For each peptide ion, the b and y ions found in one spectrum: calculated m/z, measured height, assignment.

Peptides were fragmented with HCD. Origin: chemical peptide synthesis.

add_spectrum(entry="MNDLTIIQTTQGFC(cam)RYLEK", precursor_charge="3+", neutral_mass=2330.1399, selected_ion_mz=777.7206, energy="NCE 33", mz=np.array([147.113, 246.091, 276.155, 361.118, 389.239, 474.202, 536.766, 552.303, 575.249, 600.795, 651.319, 688.333, 701.843, 708.404, 765.872, 822.414, 868.435, 878.956, 929.476, 929.480, 986.022, 1015.503, 1043.536, 1072.524, 1093.024, 1100.557, 1200.583, 1301.631, 1402.678, 1530.737, 1643.821]), rel=np.array([0.15, 0.33, 0.14, 1.00, 0.07, 0.06, 0.01, 0.06, 0.04, 0.01, 0.05, 0.02, 0.16, 0.06, 0.33, 0.67, 0.10, 0.40, 0.60, 0.60, 0.19, 0.07, 0.27, 0.27, 0.01, 0.15, 0.14, 0.16, 0.24, 0.13, 0.07]), assignment=["y1", "b2", "y2", "b3", "y3", "b4", "y8 2+", "y4", "b5", "y9 2+", "y10 2+", "b6", "y11 2+", "y5", "y12 2+", "y13 2+", "y6", "y14 2+", "b8", "y15 2+", "y16 2+", "y7", "y17 2+", "y8", "b18 2+", "y18 2+", "y9", "y10", "y11", "y12", "y13"])

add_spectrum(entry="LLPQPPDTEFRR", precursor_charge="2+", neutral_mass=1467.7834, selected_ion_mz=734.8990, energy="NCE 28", mz=np.array([175.119, 227.175, 452.287, 478.288, 509.259, 621.815, 678.357, 708.379, 761.419, 991.509, 1017.511, 1242.623, 1294.679]), rel=np.array([0.05, 0.03, 0.02, 0.03, 0.23, 1.00, 0.07, 0.11, 0.01, 0.01, 0.12, 0.04, 0.02]), assignment=["y1", "b2", "b4", "y3", "y8 2+", "y10 2+", "y11 2+", "y5", "b7", "b9", "y8", "y10", "b11"])

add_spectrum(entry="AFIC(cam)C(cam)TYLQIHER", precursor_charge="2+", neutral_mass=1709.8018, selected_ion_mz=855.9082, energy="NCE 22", mz=np.array([175.119, 219.113, 304.162, 332.197, 441.220, 554.305, 682.363, 690.313, 746.855, 820.390, 1059.558, 1219.589, 1379.620]), rel=np.array([0.16, 0.23, 0.18, 0.19, 0.50, 0.17, 0.20, 1.00, 0.57, 0.27, 0.26, 0.22, 0.67]), assignment=["y1", "b2", "y2", "b3", "y3", "y4", "y5", "y10 2+", "y11 2+", "y12 2+", "y8", "y9", "y10"])

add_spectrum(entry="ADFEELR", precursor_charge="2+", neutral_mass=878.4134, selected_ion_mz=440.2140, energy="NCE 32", mz=np.array([175.119, 187.071, 273.648, 288.203, 334.140, 347.182, 417.246, 463.182, 546.288, 693.357, 808.384]), rel=np.array([0.27, 0.27, 0.01, 0.54, 0.02, 0.06, 0.65, 0.01, 0.91, 1.00, 0.33]), assignment=["y1", "b2", "y4 2+", "y2", "b3", "y5 2+", "y3", "b4", "y4", "y5", "y6"])